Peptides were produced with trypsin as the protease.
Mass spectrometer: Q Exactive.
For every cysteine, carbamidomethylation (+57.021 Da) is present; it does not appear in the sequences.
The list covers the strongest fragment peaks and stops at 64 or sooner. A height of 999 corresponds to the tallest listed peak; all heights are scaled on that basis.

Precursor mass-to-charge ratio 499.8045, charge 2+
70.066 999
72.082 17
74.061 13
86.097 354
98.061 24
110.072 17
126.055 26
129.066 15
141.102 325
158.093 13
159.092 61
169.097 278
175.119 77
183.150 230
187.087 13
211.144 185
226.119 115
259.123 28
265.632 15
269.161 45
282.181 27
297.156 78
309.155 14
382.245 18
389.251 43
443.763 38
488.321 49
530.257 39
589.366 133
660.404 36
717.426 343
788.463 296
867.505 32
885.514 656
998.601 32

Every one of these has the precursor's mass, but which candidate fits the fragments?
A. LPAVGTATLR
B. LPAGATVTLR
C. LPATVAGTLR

B: LPAGATVTLR.

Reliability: almost certain
Identified fragments:
  70.066 imm P
  72.082 imm V
  74.061 imm T
  86.097 imm L/I
  129.066 int. AG
  141.102 int. PA-CO
  158.093 y1-NH3
  169.097 int. PA
  175.119 y1
  183.150 a2
  211.144 b2
  226.119 int. PAG
  282.181 b3
  297.156 int. PAGA
  389.251 y3
  488.321 y4
  589.366 y5
  660.404 y6
  717.426 y7
  788.463 y8
  867.505 y9-H2O
  885.514 y9
  998.601 prec